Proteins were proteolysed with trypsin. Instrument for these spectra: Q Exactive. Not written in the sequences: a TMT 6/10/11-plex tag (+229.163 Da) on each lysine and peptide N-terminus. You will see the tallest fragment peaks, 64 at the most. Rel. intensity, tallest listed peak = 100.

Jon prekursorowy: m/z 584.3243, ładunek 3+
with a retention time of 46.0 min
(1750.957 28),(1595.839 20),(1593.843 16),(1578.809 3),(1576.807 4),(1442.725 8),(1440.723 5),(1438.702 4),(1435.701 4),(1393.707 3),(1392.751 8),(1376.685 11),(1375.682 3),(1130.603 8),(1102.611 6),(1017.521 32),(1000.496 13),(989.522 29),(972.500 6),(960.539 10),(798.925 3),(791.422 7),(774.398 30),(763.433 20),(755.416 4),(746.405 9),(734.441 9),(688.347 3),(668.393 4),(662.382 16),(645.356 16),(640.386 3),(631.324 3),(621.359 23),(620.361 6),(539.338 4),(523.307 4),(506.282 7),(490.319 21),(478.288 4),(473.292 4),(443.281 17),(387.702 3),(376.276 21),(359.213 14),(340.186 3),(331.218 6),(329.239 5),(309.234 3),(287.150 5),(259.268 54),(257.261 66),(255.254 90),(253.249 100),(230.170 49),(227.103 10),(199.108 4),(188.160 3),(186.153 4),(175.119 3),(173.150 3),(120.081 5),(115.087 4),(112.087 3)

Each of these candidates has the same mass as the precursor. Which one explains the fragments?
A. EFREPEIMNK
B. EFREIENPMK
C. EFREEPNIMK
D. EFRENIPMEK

The answer is A, EFREPEIMNK. Matched b and y ions by option: 15 for A, 9 for B, 11 for C and 9 for D.

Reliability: confident, 99%
Peak identities:
376.276,y1
490.319,y2
621.359,y3
734.441,y4
960.539,y6
1392.751,y9
359.213,b1
506.282,b2
662.382,b3
791.422,b4
1017.521,b6
1130.603,b7
631.324,b8^2
1375.682,b9
688.347,b9^2
473.292,y2-NH3
645.356,b3-NH3
774.398,b4-NH3
387.702,b4-NH3^2
1000.496,b6-NH3
331.218,a1
478.288,a2
763.433,a4
989.522,a6
1102.611,a7
1750.957,prec
340.186,internal-PEI
112.087,Imm-R-NH3
120.081,Imm-F
230.170,tag ion